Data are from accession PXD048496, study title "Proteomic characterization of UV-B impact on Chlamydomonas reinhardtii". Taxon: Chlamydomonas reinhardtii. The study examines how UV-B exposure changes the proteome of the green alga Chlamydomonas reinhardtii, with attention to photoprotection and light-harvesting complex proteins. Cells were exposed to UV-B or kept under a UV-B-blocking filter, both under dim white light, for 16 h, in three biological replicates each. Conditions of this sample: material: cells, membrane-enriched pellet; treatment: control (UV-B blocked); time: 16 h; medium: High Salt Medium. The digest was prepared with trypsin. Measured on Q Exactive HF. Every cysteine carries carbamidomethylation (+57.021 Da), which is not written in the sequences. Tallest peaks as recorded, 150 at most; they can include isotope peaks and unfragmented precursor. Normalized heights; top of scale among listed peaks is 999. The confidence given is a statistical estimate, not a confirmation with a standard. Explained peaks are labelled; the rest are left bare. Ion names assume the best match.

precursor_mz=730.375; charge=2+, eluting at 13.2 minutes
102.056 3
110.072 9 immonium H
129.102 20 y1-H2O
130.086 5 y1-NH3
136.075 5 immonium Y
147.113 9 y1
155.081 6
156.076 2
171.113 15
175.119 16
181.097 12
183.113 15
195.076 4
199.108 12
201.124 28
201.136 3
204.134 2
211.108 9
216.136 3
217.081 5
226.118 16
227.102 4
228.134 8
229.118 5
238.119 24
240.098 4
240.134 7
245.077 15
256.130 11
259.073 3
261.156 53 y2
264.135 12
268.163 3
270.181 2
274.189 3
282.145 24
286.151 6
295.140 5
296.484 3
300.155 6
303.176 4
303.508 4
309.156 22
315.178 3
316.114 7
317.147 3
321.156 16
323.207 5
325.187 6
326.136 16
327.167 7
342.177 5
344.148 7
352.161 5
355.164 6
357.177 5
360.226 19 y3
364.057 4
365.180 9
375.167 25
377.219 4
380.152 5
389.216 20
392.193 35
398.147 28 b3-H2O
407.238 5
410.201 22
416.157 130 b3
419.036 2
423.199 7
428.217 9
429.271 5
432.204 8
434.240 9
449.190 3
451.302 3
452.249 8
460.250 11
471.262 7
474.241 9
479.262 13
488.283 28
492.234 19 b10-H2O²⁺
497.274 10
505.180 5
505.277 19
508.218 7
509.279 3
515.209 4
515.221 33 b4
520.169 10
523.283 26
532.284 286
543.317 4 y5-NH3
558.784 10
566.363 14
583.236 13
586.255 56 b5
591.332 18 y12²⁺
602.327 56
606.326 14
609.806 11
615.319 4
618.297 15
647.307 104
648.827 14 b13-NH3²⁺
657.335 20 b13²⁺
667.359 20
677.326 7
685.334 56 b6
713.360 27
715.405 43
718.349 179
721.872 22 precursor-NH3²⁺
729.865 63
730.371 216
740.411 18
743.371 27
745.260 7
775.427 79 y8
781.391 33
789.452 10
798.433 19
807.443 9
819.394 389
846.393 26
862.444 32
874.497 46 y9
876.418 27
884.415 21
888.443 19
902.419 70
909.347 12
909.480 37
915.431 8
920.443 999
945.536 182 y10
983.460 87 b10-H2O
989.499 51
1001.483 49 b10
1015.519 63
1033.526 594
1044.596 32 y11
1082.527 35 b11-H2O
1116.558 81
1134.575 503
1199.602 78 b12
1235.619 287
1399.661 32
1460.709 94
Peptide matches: {"YDHVAVGTGTVVNK": "90%"}
Mods: none | Molecular formula: C64H102N18O21 | Share of listed intensity explained: 17% | Bonds covered: 9 of 13 | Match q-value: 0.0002 | Protein's organism: Chlamydomonas reinhardtii | Residues the ladder does not order: Y1-D2, G7-T10